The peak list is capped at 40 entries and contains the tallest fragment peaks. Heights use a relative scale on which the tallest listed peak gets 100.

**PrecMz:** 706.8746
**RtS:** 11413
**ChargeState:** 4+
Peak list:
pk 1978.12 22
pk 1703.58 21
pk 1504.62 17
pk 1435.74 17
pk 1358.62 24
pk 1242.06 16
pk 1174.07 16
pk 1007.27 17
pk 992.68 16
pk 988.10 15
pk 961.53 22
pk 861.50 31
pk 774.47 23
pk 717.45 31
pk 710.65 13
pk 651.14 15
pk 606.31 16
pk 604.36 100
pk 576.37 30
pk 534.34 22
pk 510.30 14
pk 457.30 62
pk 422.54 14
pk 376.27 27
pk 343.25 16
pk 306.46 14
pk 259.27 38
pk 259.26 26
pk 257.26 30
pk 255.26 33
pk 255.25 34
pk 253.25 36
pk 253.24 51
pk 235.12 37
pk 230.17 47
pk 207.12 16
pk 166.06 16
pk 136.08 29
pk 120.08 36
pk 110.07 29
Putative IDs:
* (+229.16)-LNFLGSVEDYIPHMSWTASAK(+229.16) (prob. 0.90)
Mods: a TMT 6/10/11-plex tag on the N-terminus and a TMT 6/10/11-plex tag on K21 | Chemical formula: C124[13C]8H200N28[15N]2O36S | Calculated monoisotopic mass: 2823.4671 Da | Precursor mass error: +0.8 ppm | Intensity explained: 51% | Bonds covered: 8 of 20 | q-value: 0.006 | Measured neutral mass: 2823.469 Da
Peaks accounted for: b3+ at 604.36; b2+ at 457.30; whole tag at 230.17; int PH at 235.12; F immonium at 120.08; b6+ at 861.50; b4+ at 717.45; a3+ at 576.37; Y immonium at 136.08; H immonium at 110.07; y1+ at 376.27; b5+ at 774.47; y7-H2O+ at 961.53; y3+ at 534.34; b1+ at 343.25; int PH-CO at 207.12

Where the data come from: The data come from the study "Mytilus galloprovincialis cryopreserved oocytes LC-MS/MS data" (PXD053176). The sample under study is from Mytilus galloprovincialis. Enzymatic digestion was performed using trypsin. Source instrument: LTQ Orbitrap Elite.